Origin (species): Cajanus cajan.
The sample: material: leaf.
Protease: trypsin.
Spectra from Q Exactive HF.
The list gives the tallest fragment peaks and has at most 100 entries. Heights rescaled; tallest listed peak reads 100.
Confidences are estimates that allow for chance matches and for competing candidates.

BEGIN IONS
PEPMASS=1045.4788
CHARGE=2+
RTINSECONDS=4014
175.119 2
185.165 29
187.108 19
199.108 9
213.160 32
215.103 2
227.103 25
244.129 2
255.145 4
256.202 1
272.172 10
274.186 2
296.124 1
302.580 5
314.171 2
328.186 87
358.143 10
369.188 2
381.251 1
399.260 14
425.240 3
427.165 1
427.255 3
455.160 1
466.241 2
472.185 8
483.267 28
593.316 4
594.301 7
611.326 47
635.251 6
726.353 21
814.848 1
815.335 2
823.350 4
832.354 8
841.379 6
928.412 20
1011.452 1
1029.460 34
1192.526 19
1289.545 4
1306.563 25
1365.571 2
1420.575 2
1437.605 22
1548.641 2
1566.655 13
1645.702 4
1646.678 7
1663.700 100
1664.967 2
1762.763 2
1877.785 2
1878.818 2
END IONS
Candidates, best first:
#1 LVDVPEMNYTSDDQPNPR (prob. 99%)
Mods: none
Theoretical neutral mass: 2088.9422 Da
Precursor mass error: +0.4 ppm
Matched intensity: 96%
Bonds covered: 15 of 17
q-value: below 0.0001
Taxon: Cajanus cajan
Measured neutral mass: 2088.943 Da
Residues whose order the peaks leave open: L1-V2, P15-N16
Fragment annotation: y1 = 175.119 | y2 = 272.172 | y4 = 483.267 | y5 = 611.326 | y6 = 726.353 | y7 = 841.379 | y8 = 928.412 | y9 = 1029.460 | y10 = 1192.526 | y11 = 1306.563 | y12 = 1437.605 | y13 = 1566.655 | y14 = 1663.700 | y14^2 = 832.354 | y15 = 1762.763 | y16 = 1877.785 | b2 = 213.160 | b3 = 328.186 | b4 = 427.255 | y2-NH3 = 255.145 | y3-NH3 = 369.188 | y4-NH3 = 466.241 | y5-NH3 = 594.301 | y9-H2O = 1011.452 | y11-NH3 = 1289.545 | y12-NH3 = 1420.575 | y13-H2O = 1548.641 | y14-H2O = 1645.702 | y14-NH3 = 1646.678 | y14-H2O^2 = 823.350 | a2 = 185.165 | a4 = 399.260 | int. VD-CO = 187.108 | int. PE-CO = 199.108 | int. VD = 215.103 | int. PE = 227.103 | int. VDV = 314.171 | int. PEM = 358.143 | int. PEMN = 472.185 | int. PEMNY = 635.251